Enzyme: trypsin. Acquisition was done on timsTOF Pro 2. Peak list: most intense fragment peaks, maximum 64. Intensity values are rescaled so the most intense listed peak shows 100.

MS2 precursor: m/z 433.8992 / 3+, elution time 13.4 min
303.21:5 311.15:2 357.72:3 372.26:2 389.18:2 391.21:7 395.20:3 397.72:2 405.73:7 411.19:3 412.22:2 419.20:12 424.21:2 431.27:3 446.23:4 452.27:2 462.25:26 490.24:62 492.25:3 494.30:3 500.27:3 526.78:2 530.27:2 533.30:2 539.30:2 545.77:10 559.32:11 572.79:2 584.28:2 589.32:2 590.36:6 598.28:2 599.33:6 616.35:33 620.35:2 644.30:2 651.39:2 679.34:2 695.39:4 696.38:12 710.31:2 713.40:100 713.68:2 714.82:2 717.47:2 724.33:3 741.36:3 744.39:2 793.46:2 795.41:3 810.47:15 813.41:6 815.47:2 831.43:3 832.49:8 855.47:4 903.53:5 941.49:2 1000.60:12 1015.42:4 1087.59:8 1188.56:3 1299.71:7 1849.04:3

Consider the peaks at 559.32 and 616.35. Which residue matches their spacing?
The residue mass of glycine (G) is 57.02, which matches the gap of 57.03.

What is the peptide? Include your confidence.
* RDFAPPGQQKR - 99%

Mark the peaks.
{"303.21": "y2", "431.27": "y3", "559.32": "y4", "616.35": "y5", "713.40": "y6", "810.47": "y7", "405.73": "y7++", "419.20": "b3", "490.24": "b4", "741.36": "b7", "599.33": "y5-NH3", "696.38": "y6-NH3", "724.33": "b7-NH3", "391.21": "a3", "411.19": "int(PGQQ)"}

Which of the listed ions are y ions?
y2, y3, y4, y5, y6 and y7.

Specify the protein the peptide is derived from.
Voltage-gated monoatomic cation channel TMEM109 (TMEM109, Q9BVC6), residues 37 to 47.